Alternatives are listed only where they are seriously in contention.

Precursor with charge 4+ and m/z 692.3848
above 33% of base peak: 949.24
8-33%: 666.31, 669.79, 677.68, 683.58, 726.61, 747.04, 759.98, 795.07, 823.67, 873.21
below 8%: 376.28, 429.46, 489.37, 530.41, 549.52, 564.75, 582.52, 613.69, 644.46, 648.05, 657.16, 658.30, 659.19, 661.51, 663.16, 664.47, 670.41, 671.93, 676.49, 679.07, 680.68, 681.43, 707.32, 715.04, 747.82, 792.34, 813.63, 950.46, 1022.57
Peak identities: nothing assigned
Matches: no confident match
Observed mass: 2765.510 Da

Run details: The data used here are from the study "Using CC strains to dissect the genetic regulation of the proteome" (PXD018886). Species of origin: Mus musculus. Sample conditions: material: liver; strain: Collaborative Cross inbred strains (mixed); mixed: 10 Collaborative Cross mice of both sexes plus pooled reference channel. Protease for the digest: trypsin. Fragment spectra were generated by CID and measured on Orbitrap Fusion Lumos. MS2 resolution: low (0.5 m/z tolerance).